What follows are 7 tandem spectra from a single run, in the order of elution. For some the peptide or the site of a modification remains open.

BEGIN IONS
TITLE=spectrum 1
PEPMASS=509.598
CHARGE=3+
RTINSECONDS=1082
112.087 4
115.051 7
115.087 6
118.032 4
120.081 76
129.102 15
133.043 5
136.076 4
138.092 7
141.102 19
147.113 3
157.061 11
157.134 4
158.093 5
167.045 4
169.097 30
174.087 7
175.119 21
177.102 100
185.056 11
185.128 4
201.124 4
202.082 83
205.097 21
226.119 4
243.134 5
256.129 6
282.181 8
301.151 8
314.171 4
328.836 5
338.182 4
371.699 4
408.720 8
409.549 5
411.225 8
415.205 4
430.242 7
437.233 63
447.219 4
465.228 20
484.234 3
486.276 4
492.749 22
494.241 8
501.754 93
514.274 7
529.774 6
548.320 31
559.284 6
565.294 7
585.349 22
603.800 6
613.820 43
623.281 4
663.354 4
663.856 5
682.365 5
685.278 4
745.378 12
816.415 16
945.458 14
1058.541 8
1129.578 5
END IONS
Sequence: SNVPALEAC(+57.02)PQK(+57.02)R
Confidence: 70%
Competing matches: something else - 30%
Interpreted peaks: 112.087 imm. R-NH3 | 133.043 imm. C(cam) | 158.093 y1-NH3 | 174.087 a2 | 175.119 y1 | 185.056 b2-NH3 | 202.082 b2 | 282.181 internal-PAL | 301.151 b3 | 314.171 internal-ALE | 409.549 y10(3+) | 411.225 internal-PALE | 529.774 y8(2+) | 565.294 y9(2+) | 585.349 y4 | 613.820 y10(2+) | 663.354 y11(2+) | 663.856 y11(2+) M+1 | 745.378 y5 | 816.415 y6 | 945.458 y7 | 1058.541 y8 | 1129.578 y9

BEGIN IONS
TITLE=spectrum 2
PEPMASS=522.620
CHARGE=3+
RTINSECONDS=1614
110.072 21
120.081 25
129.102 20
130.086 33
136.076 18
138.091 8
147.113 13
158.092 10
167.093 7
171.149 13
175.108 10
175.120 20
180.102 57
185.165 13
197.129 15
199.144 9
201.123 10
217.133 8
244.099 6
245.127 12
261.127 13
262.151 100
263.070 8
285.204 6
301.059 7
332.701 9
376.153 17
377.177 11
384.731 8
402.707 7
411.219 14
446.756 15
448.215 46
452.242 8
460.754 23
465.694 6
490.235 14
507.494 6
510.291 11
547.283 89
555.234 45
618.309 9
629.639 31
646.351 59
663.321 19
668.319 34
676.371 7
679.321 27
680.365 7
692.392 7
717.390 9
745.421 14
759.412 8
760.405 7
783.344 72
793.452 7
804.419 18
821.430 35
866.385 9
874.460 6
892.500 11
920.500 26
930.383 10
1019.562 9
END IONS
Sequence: KRPFYQ(+0.98)VVVADSR
Confidence: 99%
Competing matches: none
Monoisotopic mass: 1564.8362 Da
Interpreted peaks: 120.081 imm. F | 136.076 imm. Y | 158.092 y1-NH3 | 171.149 internal-VV-CO | 175.120 y1 | 199.144 internal-VV | 245.127 y2-NH3 | 262.151 y2 | 285.204 b2 | 377.177 y3 | 402.707 b6-NH3(2+) | 411.219 b6(2+) | 448.215 y4 | 452.242 b7-NH3(2+) | 460.754 b7(2+) | 510.291 b8(2+) | 547.283 y5 | 646.351 y6 | 692.392 b5 | 745.421 y7 | 821.430 b6 | 874.460 y8 | 892.500 a7 | 920.500 b7 | 1019.562 b8

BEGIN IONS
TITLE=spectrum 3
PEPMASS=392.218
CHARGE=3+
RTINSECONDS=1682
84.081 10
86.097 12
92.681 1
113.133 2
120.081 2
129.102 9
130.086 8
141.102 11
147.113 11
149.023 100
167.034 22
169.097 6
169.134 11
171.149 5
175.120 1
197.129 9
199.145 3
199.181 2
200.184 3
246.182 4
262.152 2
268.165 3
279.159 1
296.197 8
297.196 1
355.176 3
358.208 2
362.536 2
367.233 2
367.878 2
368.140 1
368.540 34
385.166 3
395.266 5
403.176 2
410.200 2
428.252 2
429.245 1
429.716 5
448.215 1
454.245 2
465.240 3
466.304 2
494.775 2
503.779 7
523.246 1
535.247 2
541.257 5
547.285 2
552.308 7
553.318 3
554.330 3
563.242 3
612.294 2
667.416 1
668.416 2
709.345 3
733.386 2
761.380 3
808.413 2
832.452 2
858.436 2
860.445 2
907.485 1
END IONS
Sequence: APVVVPAGVDVK and an aluminium ion in place of three protons (+23.958 Da), position not fixed by the fragments
Confidence: 90%
Competing matches: none
Interpreted peaks: 84.081 imm. K-NH3 | 129.102 y1-H2O | 130.086 y1-NH3 | 141.102 a2 | 147.113 y1 | 169.097 b2 | 246.182 y2 | 268.165 b3 | 296.197 internal-PVV | 355.176 y7(2+) | 367.233 b4 | 368.140 y3-NH3 | 368.540 y11(3+) | 385.166 y3 | 395.266 internal-PVVV | 454.245 y9(2+) | 466.304 b5 | 494.775 y10-H2O(2+) | 503.779 y10(2+) | 523.246 y5-H2O | 541.257 y5 | 552.308 y11(2+) | 563.242 internal-PAGVD(+23.96)V | 612.294 y6 | 709.345 y7 | 808.413 y8 | 907.485 y9

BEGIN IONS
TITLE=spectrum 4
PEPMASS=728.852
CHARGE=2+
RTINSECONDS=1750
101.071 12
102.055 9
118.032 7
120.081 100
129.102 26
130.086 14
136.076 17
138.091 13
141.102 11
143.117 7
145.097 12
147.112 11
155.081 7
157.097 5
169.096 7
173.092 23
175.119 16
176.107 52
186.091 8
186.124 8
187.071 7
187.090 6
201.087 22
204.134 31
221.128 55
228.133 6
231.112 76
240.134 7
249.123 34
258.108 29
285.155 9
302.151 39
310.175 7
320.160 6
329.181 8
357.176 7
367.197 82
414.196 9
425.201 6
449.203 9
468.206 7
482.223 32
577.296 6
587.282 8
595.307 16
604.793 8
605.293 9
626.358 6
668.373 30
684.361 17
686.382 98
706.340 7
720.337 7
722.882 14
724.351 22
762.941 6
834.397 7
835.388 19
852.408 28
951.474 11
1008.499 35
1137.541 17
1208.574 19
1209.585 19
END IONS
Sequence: FTAEGVQEID(+57.02)YK
Confidence: 55%
Competing matches: FTAEGVQEIDYK(+57.02) - 10%; something else - 35%
Interpreted peaks, taking the likeliest candidate: 101.071 imm. Q | 102.055 imm. E | 120.081 imm. F | 129.102 y1-H2O | 130.086 y1-NH3 | 136.076 imm. Y | 145.097 internal-TA-CO | 147.112 y1 | 155.081 internal-TA-H2O | 157.097 internal-GV | 173.092 internal-TA | 187.071 internal-EG | 201.087 internal-AE | 221.128 a2 | 228.133 internal-VQ | 231.112 b2-H2O | 249.123 b2 | 258.108 internal-QE | 285.155 internal-GVQ | 302.151 b3-H2O | 310.175 y2 | 320.160 b3 | 357.176 internal-VQE | 414.196 internal-EGVQ | 449.203 b4 | 482.223 y3 | 577.296 y4-H2O | 587.282 b6-H2O | 595.307 y4 | 604.793 y10(2+) | 605.293 b6 | 706.340 y5-H2O | 720.337 parent-NH3(2+) | 724.351 y5 | 834.397 y6-H2O | 835.388 y6-NH3 | 852.408 y6 | 951.474 y7 | 1008.499 y8 | 1137.541 y9 | 1208.574 y10 | 1209.585 y10 M+1

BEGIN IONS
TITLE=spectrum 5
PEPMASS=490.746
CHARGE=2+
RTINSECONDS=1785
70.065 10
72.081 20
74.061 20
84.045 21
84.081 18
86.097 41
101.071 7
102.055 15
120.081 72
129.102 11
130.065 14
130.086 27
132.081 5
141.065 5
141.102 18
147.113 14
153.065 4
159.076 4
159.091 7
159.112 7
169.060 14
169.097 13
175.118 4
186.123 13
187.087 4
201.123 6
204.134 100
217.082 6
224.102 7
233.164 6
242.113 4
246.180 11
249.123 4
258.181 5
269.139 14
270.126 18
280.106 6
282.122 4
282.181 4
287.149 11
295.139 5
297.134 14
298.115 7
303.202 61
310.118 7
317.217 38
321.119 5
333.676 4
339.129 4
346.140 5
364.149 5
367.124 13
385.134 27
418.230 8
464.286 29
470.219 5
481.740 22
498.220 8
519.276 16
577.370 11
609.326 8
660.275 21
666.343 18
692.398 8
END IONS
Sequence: QWFTDVK(+57.02)
Confidence: 40%
Competing matches: QWFTD(+57.02)VK - 15%; something else - 45%
Interpreted peaks, taking the likeliest candidate: 72.081 imm. V | 74.061 imm. T | 84.045 imm. Q-NH3 | 101.071 a1 | 120.081 imm. F | 159.091 imm. W | 186.123 y1-H2O | 204.134 y1 | 217.082 internal-TD | 249.123 internal-FT | 287.149 a2 | 297.134 b2-H2O | 298.115 b2-NH3 | 303.202 y2 | 333.676 y5(2+) | 346.140 internal-FTD-H2O | 364.149 internal-FTD | 418.230 y3 | 481.740 parent-H2O(2+) | 519.276 y4 | 660.275 b5-H2O | 666.343 y5

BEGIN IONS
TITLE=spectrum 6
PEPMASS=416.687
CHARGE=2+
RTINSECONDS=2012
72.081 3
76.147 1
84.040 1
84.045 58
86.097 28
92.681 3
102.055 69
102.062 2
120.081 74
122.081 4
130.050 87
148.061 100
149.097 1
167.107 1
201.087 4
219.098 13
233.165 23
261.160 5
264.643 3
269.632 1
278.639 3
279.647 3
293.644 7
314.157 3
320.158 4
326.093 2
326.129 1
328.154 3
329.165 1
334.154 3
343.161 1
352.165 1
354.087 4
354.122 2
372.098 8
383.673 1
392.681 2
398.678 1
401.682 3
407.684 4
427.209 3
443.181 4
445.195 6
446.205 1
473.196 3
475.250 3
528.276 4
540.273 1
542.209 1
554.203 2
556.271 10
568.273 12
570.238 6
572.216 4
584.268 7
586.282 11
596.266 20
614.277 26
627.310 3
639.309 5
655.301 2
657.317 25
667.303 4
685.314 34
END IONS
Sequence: FISIEAE and an aluminium ion in place of three protons (+23.958 Da), position not fixed by the fragments
Confidence: 90%
Competing matches: none
Interpreted peaks: 84.045 imm. E-H2O | 86.097 imm. L/I | 102.055 imm. E | 120.081 imm. F | 130.050 y1-H2O | 148.061 y1 | 201.087 y2-H2O | 219.098 y2 | 233.165 a2 | 261.160 b2 | 354.087 y3-H2O | 354.122 internal-SIE(+23.96) | 372.098 y3 | 407.684 parent-H2O(2+) | 554.203 y5-H2O | 572.216 y5 | 586.282 a5 | 596.266 b5-H2O | 614.277 b5 | 657.317 a6 | 667.303 b6-H2O | 685.314 b6

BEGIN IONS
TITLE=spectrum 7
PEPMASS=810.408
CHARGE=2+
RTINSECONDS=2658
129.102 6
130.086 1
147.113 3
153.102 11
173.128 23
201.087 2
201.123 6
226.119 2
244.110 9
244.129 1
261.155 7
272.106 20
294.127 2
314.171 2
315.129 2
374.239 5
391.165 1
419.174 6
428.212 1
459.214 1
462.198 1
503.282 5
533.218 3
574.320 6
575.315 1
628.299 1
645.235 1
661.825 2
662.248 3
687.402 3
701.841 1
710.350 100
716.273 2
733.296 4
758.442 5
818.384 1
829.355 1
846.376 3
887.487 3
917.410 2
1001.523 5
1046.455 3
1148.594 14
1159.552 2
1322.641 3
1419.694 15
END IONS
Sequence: TVPM(+57.02)FNDALAELNK
Confidence: 60%
Competing matches: TVPMFND(+57.02)ALAELNK - 15%; something else - 25%
Interpreted peaks, taking the likeliest candidate: 129.102 y1-H2O | 130.086 y1-NH3 | 147.113 y1 | 173.128 a2 | 201.087 internal-AE | 201.123 b2 | 244.129 y2-NH3 | 261.155 y2 | 314.171 internal-LAE | 374.239 y3 | 428.212 internal-AELN | 503.282 y4 | 574.320 y5 | 661.825 y11(2+) | 687.402 y6 | 701.841 y12-NH3(2+) | 710.350 y12(2+) | 733.296 internal-PM(+57.02)FNDA | 758.442 y7 | 1322.641 y11 | 1419.694 y12

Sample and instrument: The proteins had been digested by trypsin. Which fragmentation method? HCD.